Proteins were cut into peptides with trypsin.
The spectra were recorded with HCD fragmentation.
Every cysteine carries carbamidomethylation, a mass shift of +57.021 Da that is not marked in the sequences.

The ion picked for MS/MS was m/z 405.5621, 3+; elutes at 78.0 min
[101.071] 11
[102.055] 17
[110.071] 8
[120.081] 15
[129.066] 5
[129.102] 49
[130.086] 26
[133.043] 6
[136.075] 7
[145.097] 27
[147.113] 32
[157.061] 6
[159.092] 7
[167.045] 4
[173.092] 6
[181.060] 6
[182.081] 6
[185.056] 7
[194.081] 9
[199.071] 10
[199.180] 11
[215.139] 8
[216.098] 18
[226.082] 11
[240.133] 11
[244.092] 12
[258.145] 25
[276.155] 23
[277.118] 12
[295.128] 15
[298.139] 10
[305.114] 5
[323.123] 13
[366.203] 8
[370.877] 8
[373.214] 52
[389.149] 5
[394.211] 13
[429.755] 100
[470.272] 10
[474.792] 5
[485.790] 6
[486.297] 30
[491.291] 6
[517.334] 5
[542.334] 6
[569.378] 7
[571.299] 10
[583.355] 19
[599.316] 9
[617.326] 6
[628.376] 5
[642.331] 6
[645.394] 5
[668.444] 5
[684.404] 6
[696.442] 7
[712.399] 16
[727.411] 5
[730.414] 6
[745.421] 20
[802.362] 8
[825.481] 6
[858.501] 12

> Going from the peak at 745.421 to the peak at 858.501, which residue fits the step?
Observed 113.080, residue mass 113.084, matched to leucine or isoleucine (L/I).

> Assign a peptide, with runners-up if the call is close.
NEIIARLEEK (0.99)

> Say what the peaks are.
immonium E (102.055); y1-H2O (129.102); y1-NH3 (130.086); y1 (147.113); a2 (216.098); b2-H2O (226.082); b2 (244.092); y2-H2O (258.145); y2 (276.155); y6++ (373.214); y7++ (429.755); ARLE internal (470.272); y8++ (486.297); y6-H2O (727.411); y6 (745.421); y7 (858.501)

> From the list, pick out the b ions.
b2.

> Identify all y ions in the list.
y1, y2, y6, y7 and y8.